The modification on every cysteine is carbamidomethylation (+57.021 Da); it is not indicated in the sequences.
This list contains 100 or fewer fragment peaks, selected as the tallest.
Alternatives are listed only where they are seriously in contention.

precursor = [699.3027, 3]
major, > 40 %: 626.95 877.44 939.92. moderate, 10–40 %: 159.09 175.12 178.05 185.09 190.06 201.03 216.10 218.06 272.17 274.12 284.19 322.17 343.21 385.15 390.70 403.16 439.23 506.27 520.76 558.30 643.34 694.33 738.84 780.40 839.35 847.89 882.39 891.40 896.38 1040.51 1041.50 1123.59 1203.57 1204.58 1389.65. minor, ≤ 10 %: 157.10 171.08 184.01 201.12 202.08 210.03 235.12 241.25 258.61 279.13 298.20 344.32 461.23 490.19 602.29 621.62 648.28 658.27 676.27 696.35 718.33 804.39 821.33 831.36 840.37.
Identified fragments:
m/z 877.44: y7
m/z 939.92: y14 2+
m/z 626.95: y14 3+
m/z 218.06: b2
m/z 1040.51: y8
m/z 506.27: y4
m/z 891.40: y13 2+
m/z 1204.58: y9 13C
m/z 175.12: y1
m/z 1203.57: y9
m/z 439.23: y7 2+
m/z 272.17: y2
m/z 343.21: y3
m/z 738.84: y11 2+
m/z 520.76: y8 2+
m/z 185.09: int PS
m/z 390.70: y6 2+
m/z 847.89: y12 2+
m/z 322.17: y5 2+
m/z 190.06: a2
m/z 159.09: immonium W
m/z 403.16: int PSW[Dioxidation]
m/z 780.40: y6
m/z 1389.65: y10
m/z 385.15: int PSW[Dioxidation]-H2O
m/z 274.12: int SW
m/z 882.39: y13-H2O 2+
m/z 157.10: int PS-CO
m/z 490.19: int PSW[Dioxidation]S
m/z 676.27: int PSW[Dioxidation]SW
m/z 602.29: y9 2+
m/z 235.12: int PH
Rank 1: GCPSW[Dioxidation]SWYYPHHYAPR (90%)
PTMs: dioxidation on W5; Chemical formula: C98H122N26O25S; Precursor mass error: +3.2 ppm; Explained intensity: 67%; Bond coverage: 14 of 15; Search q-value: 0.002

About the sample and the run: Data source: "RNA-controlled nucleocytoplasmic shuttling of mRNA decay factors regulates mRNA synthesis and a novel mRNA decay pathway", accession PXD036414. The sample was taken from Saccharomyces cerevisiae. Recorded for this sample: treatment: anti-FLAG pull-down (bait Xrn1-FLAG); extract: SDS-PAGE in-gel tryptic digest. Digested with trypsin. Peptides were fragmented with HCD and the spectra were recorded on Q Exactive.